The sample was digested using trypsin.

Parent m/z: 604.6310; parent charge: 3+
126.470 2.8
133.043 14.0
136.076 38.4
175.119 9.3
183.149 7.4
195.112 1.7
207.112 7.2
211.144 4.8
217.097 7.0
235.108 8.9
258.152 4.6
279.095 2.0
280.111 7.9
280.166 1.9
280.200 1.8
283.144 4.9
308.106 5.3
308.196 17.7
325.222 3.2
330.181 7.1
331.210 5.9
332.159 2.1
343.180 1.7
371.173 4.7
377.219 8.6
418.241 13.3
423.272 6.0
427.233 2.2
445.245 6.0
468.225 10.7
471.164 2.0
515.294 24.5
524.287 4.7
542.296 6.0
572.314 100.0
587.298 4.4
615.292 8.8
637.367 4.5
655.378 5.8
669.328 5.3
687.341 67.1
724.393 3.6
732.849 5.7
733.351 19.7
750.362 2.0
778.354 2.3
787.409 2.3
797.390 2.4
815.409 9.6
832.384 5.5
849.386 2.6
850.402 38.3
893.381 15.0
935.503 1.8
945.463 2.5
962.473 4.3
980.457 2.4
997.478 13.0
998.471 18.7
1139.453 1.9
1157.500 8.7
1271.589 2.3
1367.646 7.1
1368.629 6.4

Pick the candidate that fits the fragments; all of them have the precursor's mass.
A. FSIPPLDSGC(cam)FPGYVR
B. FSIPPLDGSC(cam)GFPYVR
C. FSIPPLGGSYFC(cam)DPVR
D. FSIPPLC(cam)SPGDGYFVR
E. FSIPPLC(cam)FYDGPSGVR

Answer E: FSIPPLC(cam)FYDGPSGVR.

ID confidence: 99%
Fragment assignments: 572.314 is y6+, 687.341 is y7+, 136.076 is immonium Y, 850.402 is y8+, 515.294 is y5+, 308.196 is IPP internal, 133.043 is immonium C(cam), 418.241 is y4+, 997.478 is y9+, 468.225 is PPLC(cam) internal, 815.409 is b7+, 175.119 is y1+, 235.108 is b2+, 615.292 is PPLC(cam)F internal, 1157.500 is y10+, 280.111 is C(cam)F-CO internal, 183.149 is IP-CO internal, 207.112 is a2+, 330.181 is b3-H2O+, 1367.646 is y12+, 217.097 is b2-H2O+, 445.245 is b4+, 542.296 is b5+, 331.210 is y3+, 655.378 is b6+, 732.849 is y13++, 832.384 is y8-H2O+, 308.106 is C(cam)F internal, 669.328 is y7-H2O+, 211.144 is IP internal, 524.287 is b5-H2O+, 371.173 is PLC(cam) internal, 258.152 is y5++, 637.367 is b6-H2O+, 962.473 is b8+, 797.390 is b7-H2O+, 980.457 is y9-NH3+, 778.354 is PPLC(cam)FY internal, 427.233 is b4-H2O+, 279.095 is YD internal, 195.112 is PP internal